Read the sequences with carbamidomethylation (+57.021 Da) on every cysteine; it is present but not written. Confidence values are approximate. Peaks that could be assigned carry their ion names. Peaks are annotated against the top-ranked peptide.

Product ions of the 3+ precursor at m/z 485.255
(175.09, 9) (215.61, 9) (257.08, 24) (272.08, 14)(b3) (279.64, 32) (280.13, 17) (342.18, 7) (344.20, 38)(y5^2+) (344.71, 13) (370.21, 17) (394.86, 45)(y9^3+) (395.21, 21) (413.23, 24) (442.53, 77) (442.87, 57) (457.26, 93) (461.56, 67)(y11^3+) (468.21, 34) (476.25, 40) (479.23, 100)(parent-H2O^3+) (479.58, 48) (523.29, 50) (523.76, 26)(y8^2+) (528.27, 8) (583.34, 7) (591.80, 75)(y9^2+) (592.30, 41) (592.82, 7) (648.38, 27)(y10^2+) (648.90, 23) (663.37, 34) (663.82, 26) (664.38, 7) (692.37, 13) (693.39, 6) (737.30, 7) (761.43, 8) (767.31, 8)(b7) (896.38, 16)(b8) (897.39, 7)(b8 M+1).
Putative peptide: ASLHNEDEVRRK, very likely
Measured neutral mass: 1452.743 Da
Stretches of unproven order: N5-D7, V9-K12

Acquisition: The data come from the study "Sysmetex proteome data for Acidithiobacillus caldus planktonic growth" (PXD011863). The sample under study is from Acidithiobacillus caldus. Experimental condition: material: planktonic cells. Protein digestion was performed with trypsin. Tandem mass spectra were obtained on LTQ Orbitrap Elite. Low-resolution MS/MS; allow 0.5 m/z on fragment masses.